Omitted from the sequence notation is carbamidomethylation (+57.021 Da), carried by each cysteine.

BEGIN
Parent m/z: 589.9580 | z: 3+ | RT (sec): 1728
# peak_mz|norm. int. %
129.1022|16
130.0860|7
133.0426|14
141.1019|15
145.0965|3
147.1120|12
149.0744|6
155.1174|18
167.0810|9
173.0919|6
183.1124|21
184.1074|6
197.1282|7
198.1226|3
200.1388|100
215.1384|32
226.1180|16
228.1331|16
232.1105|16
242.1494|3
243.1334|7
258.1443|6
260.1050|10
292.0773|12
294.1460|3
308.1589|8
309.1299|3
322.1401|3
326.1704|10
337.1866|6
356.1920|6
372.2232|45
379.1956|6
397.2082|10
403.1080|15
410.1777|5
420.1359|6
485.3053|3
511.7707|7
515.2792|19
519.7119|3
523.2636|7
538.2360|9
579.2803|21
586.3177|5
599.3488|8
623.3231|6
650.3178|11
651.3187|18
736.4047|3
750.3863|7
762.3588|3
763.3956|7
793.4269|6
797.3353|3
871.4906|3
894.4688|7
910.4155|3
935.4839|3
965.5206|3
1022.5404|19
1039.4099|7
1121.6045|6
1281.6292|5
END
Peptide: NIQMCVGATGHNIPQK
ID confidence: 0.99
Molecular formula: C73H122N24O23S2 | Calculated mass: 1766.8556 Da | Error: -1.9 ppm | Matched intensity: 45% | Backbone bonds with an ion: 13 of 15 | Protein match: Integrin alpha-IIb (ITGA2B, P08514) | Species: Homo sapiens | Precursor neutral mass: 1766.852 Da | Order taken from the database: N1-I2, P14-Q15
Peak identities: 129.1022 -> y1-H2O, 130.0860 -> y1-NH3, 133.0426 -> imm. C(cam), 147.1120 -> y1, 200.1388 -> a2, 228.1331 -> b2, 258.1443 -> y2-NH3, 309.1299 -> internal-GHN, 356.1920 -> b3, 372.2232 -> y3, 410.1777 -> internal-TGHN, 420.1359 -> internal-QMC, 485.3053 -> y4, 511.7707 -> y10^2, 599.3488 -> y5, 736.4047 -> y6, 762.3588 -> y14-NH3^2, 793.4269 -> y7, 894.4688 -> y8, 965.5206 -> y9, 1022.5404 -> y10, 1121.6045 -> y11, 1281.6292 -> y12

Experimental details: The sample derives from Homo sapiens. Recorded for this sample: clinical group: rheumatoid arthritis; material: CD19+ B cells; treatment: tocilizumab; time: 4 months; method: LC-MS/MS Q Exactive. The experiment used HCD for fragmentation.